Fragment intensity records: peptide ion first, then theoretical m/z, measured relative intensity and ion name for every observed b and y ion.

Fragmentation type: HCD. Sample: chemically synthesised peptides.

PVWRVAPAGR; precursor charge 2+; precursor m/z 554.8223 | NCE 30
mz 175.119 i 1.000 ion y1, mz 197.128 i 0.350 ion b2, mz 232.140 i 0.130 ion y2, mz 383.208 i 0.280 ion b3, mz 400.230 i 0.270 ion y4, mz 456.762 i 0.220 ion y8^2, mz 471.267 i 0.320 ion y5, mz 539.309 i 0.210 ion b4, mz 570.336 i 0.450 ion y6, mz 638.377 i 0.100 ion b5
mz 709.414 i 0.440 ion b6, mz 877.504 i 0.200 ion b8, mz 934.526 i 0.340 ion b9

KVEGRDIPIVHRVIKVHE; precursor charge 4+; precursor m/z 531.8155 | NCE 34
mz 148.060 i 0.506 ion y1, mz 228.171 i 0.051 ion b2, mz 242.150 i 0.013 ion y6^3, mz 285.119 i 0.620 ion y2, mz 343.185 i 0.152 ion b6^2, mz 357.213 i 0.013 ion b3, mz 384.188 i 0.089 ion y3, mz 399.727 i 0.063 ion b7^2, mz 442.938 i 0.127 ion y11^3, mz 448.253 i 0.051 ion b8^2
mz 504.795 i 0.025 ion b9^2, mz 509.301 i 0.063 ion y8^2, mz 512.283 i 0.051 ion y4, mz 538.326 i 0.013 ion b14^3, mz 558.835 i 0.101 ion y9^2, mz 581.025 i 0.025 ion b15^3, mz 590.016 i 0.291 ion y15^3, mz 614.047 i 0.051 ion b16^3, mz 615.378 i 0.038 ion y10^2, mz 633.030 i 0.645 ion y16^3
mz 659.734 i 0.051 ion b17^3, mz 663.904 i 0.190 ion y11^2, mz 666.053 i 1.000 ion y17^3, mz 685.363 i 0.025 ion b6, mz 720.446 i 0.038 ion y12^2, mz 777.959 i 0.013 ion y13^2, mz 806.986 i 0.114 ion b14^2, mz 871.033 i 0.038 ion b15^2

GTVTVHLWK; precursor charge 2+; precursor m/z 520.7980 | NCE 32
mz 147.113 i 0.200 ion y1, mz 159.076 i 0.200 ion b2, mz 258.145 i 0.030 ion b3, mz 292.171 i 0.030 ion y4^2, mz 333.192 i 0.300 ion y2, mz 341.705 i 0.050 ion y5^2, mz 359.193 i 0.090 ion b4, mz 392.229 i 0.160 ion y6^2, mz 441.763 i 0.230 ion y7^2, mz 446.276 i 0.240 ion y3
mz 492.287 i 0.060 ion y8^2, mz 583.335 i 0.410 ion y4, mz 595.320 i 0.070 ion b6, mz 682.404 i 0.340 ion y5, mz 708.404 i 0.110 ion b7, mz 783.451 i 1.000 ion y6, mz 882.520 i 0.340 ion y7, mz 894.483 i 0.040 ion b8

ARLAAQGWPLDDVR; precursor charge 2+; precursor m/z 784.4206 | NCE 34
mz 175.119 i 0.260 ion y1, mz 228.146 i 0.040 ion b2, mz 274.187 i 1.000 ion y2, mz 389.214 i 0.120 ion y3, mz 611.362 i 0.030 ion b6, mz 668.384 i 0.050 ion b7, mz 714.378 i 0.100 ion y6, mz 854.463 i 0.130 ion b8, mz 900.457 i 0.030 ion y7, mz 957.479 i 0.080 ion y8
mz 1085.537 i 0.030 ion y9, mz 1156.575 i 0.060 ion y10, mz 1179.627 i 0.120 ion b11, mz 1227.612 i 0.050 ion y11, mz 1294.654 i 0.540 ion b12, mz 1340.696 i 0.050 ion y12, mz 1393.722 i 0.020 ion b13

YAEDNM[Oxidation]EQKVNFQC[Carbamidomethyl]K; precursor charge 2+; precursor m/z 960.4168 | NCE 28
mz 235.108 i 0.300 ion b2, mz 307.143 i 0.870 ion y2, mz 364.150 i 0.050 ion b3, mz 435.202 i 0.280 ion y3, mz 479.177 i 0.160 ion b4, mz 582.270 i 0.490 ion y4, mz 696.313 i 1.000 ion y5, mz 721.332 i 0.650 ion y11^2, mz 740.256 i 0.080 ion b6, mz 743.319 i 0.060 ion b12^2
mz 778.845 i 0.540 ion y12^2, mz 795.382 i 0.520 ion y6, mz 843.367 i 0.690 ion y13^2, mz 869.298 i 0.060 ion b7, mz 878.885 i 0.310 ion y14^2, mz 887.364 i 0.070 ion b14^2, mz 923.477 i 0.330 ion y7, mz 1051.535 i 0.290 ion y8, mz 1125.452 i 0.190 ion b9, mz 1180.578 i 0.210 ion y9
mz 1224.520 i 0.280 ion b10, mz 1338.563 i 0.090 ion b11, mz 1485.631 i 0.090 ion b12

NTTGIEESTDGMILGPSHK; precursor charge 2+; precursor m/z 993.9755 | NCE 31
mz 147.113 i 0.030 ion y1, mz 216.098 i 0.430 ion b2, mz 284.172 i 0.140 ion y2, mz 317.146 i 0.040 ion b3, mz 371.204 i 0.040 ion y3, mz 374.167 i 0.290 ion b4, mz 468.257 i 0.370 ion y4, mz 487.251 i 0.120 ion b5, mz 525.278 i 1.000 ion y5, mz 616.294 i 0.050 ion b6
mz 638.362 i 0.560 ion y6, mz 686.332 i 0.020 ion y13^2, mz 745.336 i 0.030 ion b7, mz 750.854 i 0.050 ion y14^2, mz 751.446 i 0.220 ion y7, mz 807.396 i 0.010 ion y15^2, mz 832.368 i 0.020 ion b8, mz 835.906 i 0.030 ion y16^2, mz 882.487 i 0.070 ion y8, mz 886.430 i 0.090 ion y17^2
mz 936.954 i 0.030 ion y18^2, mz 939.508 i 0.490 ion y9, mz 1048.443 i 0.010 ion b10, mz 1054.535 i 0.230 ion y10, mz 1105.464 i 0.020 ion b11, mz 1155.583 i 0.260 ion y11, mz 1242.615 i 0.510 ion y12, mz 1371.657 i 0.370 ion y13, mz 1500.700 i 0.520 ion y14, mz 1613.784 i 0.060 ion y15
mz 1670.805 i 0.160 ion y16, mz 1771.853 i 0.060 ion y17

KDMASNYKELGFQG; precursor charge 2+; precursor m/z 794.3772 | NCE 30
mz 204.098 i 1.000 ion y2, mz 244.129 i 0.731 ion b2, mz 351.166 i 0.269 ion y3, mz 375.170 i 0.250 ion b3, mz 446.207 i 0.442 ion b4, mz 534.245 i 0.212 ion b9^2, mz 647.282 i 0.288 ion b6, mz 692.832 i 0.346 ion b12^2, mz 730.330 i 0.154 ion y13^2, mz 756.861 i 0.558 ion b13^2
mz 778.409 i 0.423 ion y7, mz 810.345 i 0.654 ion b7, mz 938.440 i 0.462 ion b8, mz 941.473 i 0.192 ion y8, mz 1067.483 i 0.346 ion b9, mz 1142.548 i 0.365 ion y10, mz 1180.567 i 0.500 ion b10, mz 1237.588 i 0.385 ion b11, mz 1384.657 i 0.385 ion b12

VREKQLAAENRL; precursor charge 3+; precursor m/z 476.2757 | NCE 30
mz 256.177 i 0.040 ion b2, mz 257.161 i 0.030 ion b4^2, mz 288.203 i 0.010 ion y2, mz 301.666 i 0.020 ion y5^2, mz 321.190 i 0.240 ion b5^2, mz 337.185 i 0.030 ion y6^2, mz 377.732 i 0.340 ion b6^2, mz 385.219 i 0.080 ion b3, mz 402.246 i 0.330 ion y3, mz 413.251 i 0.150 ion b7^2
mz 513.314 i 0.340 ion b4, mz 531.289 i 0.340 ion y4, mz 602.326 i 1.000 ion y5, mz 641.373 i 0.210 ion b5, mz 664.376 i 0.010 ion y11^2, mz 673.363 i 0.880 ion y6, mz 754.457 i 0.030 ion b6, mz 786.447 i 0.260 ion y7, mz 825.494 i 0.020 ion b7, mz 914.505 i 0.010 ion y8

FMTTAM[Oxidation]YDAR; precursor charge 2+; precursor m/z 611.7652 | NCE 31
mz 175.119 i 0.080 ion y1, mz 246.156 i 0.640 ion y2, mz 279.116 i 0.430 ion b2, mz 361.183 i 0.050 ion y3, mz 371.663 i 0.050 ion y6^2, mz 380.164 i 0.100 ion b3, mz 472.711 i 0.060 ion y8^2, mz 524.246 i 0.190 ion y4, mz 671.282 i 0.310 ion y5, mz 742.319 i 0.500 ion y6
mz 843.367 i 0.510 ion y7, mz 944.414 i 1.000 ion y8, mz 1075.455 i 0.090 ion y9

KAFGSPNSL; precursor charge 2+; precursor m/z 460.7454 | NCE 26
mz 132.102 i 0.490 ion y1, mz 200.139 i 0.130 ion b2, mz 219.134 i 0.720 ion y2, mz 294.661 i 0.050 ion b6^2, mz 333.177 i 0.040 ion y3, mz 347.208 i 0.220 ion b3, mz 351.682 i 0.100 ion b7^2, mz 395.198 i 0.430 ion b8^2, mz 404.229 i 0.090 ion b4, mz 430.230 i 0.390 ion y4
mz 491.261 i 0.870 ion b5, mz 517.262 i 0.050 ion y5, mz 574.283 i 0.040 ion y6, mz 588.314 i 0.110 ion b6, mz 702.357 i 1.000 ion b7, mz 721.352 i 0.050 ion y7, mz 789.389 i 0.580 ion b8

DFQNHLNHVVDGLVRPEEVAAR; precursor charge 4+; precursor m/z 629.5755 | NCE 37
mz 175.119 i 0.200 ion y1, mz 263.103 i 0.060 ion b2, mz 317.193 i 0.020 ion y3, mz 386.203 i 0.030 ion y7^2, mz 391.161 i 0.030 ion b3, mz 416.262 i 0.080 ion y4, mz 464.254 i 0.020 ion y8^2, mz 503.728 i 0.180 ion b8^2, mz 513.788 i 0.020 ion y9^2, mz 545.304 i 0.060 ion y5
mz 549.637 i 0.040 ion y15^3, mz 553.262 i 0.030 ion b9^2, mz 570.330 i 0.030 ion y10^2, mz 582.301 i 0.010 ion b15^3, mz 587.652 i 0.020 ion y16^3, mz 598.841 i 0.980 ion y11^2, mz 642.263 i 0.050 ion b5, mz 656.354 i 0.430 ion y12^2, mz 671.033 i 0.070 ion y18^3, mz 674.347 i 0.030 ion y6
mz 705.889 i 1.000 ion y13^2, mz 709.047 i 0.020 ion y19^3, mz 755.423 i 0.270 ion y14^2, mz 771.400 i 0.270 ion y7, mz 823.952 i 0.120 ion y15^2, mz 869.390 i 0.200 ion b7, mz 872.948 i 0.040 ion b15^2, mz 880.974 i 0.160 ion y16^2, mz 937.516 i 0.080 ion y17^2, mz 1006.045 i 0.010 ion y18^2
mz 1006.449 i 0.080 ion b8, mz 1196.675 i 0.010 ion y11